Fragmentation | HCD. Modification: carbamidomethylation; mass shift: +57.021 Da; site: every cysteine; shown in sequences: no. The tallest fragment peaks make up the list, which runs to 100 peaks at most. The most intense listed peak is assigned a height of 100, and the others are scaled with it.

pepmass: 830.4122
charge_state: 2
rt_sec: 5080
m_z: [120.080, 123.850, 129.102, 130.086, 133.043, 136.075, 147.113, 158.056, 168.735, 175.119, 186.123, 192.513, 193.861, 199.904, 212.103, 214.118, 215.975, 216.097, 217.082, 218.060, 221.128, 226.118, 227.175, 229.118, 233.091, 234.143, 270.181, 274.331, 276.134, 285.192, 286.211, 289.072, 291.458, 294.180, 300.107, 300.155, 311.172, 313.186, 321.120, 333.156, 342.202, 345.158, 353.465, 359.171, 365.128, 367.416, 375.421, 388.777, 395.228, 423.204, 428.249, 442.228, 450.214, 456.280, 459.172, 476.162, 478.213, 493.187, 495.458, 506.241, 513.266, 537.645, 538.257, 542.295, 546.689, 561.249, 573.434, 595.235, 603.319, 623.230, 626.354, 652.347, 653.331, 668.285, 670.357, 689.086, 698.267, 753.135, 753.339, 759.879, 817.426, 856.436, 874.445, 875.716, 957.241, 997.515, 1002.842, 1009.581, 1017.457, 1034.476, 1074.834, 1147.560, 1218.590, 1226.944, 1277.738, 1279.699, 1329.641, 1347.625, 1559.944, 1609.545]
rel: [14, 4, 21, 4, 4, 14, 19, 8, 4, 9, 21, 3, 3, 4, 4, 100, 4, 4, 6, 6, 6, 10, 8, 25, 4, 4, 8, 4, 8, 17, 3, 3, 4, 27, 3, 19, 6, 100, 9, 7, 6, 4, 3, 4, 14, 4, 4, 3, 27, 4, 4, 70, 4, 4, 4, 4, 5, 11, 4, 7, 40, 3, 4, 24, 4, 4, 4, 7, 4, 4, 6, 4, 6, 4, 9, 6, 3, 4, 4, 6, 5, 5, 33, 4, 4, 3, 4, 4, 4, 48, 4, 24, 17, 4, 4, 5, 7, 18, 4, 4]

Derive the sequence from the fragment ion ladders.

Charge 2+ and m/z 830.4122 put the neutral mass of the precursor at 1658.810 Da.

Take water plus a proton (19.018) as the start and read the y series from the C-terminus:
y1 147.113: +128.095 = K
y2 294.180: +147.067 = F
y3 395.228: +101.048 = T
y4 542.295: +147.067 = F
y5 670.357: +128.062 = Q
y6 817.426: +147.069 = F
y7 874.445: +57.019 = G
y8 1034.476: +160.031 = C(+57.02)
y9 1147.560: +113.084 = L/I
y10 1218.590: +71.030 = A
Last y ion to whole peptide (MH+): 441.23 = unidentified residues

b series | from N-terminus | start H+ (1.007):
b2 214.118: +213.111 = maybe G + R, or N + V; order not shown
b3 313.186: +99.068 = V
b4 442.228: +129.042 = E
b5 513.266: +71.038 = A
b6 626.354: +113.088 = L/I

Combined: <213.111>VEALCGFQFTFK. These steps give only the mass of each gap. Read L as L or I.

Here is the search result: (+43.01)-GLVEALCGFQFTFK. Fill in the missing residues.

Gap 213.111 -> (+43.01)-GL (213.111)
The whole peptide comes to 1658.813 Da, against 1658.810 measured.

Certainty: very strong, 99%
Peak assignments: 147.11 y1, 294.18 y2, 395.23 y3, 542.30 y4, 670.36 y5, 817.43 y6, 874.45 y7, 1034.48 y8, 1147.56 y9, 1218.59 y10, 214.12 b2, 313.19 b3, 442.23 b4, 513.27 b5, 626.35 b6, 129.10 y1-18, 130.09 y1-17, 652.35 y5-18, 653.33 y5-17, 856.44 y7-18, 1017.46 y8-17, 186.12 a2, 285.19 a3, 218.06 int. CG, 229.12 int. VE, 276.13 int. FQ, 300.16 int. VEA, 333.16 int. GFQ, 342.20 int. LVE, 345.16 int. ALC, 365.13 int. CGF, 423.20 int. FQF, 478.21 int. LCGF, 493.19 int. CGFQ, 120.08 imm F, 133.04 imm C(cam)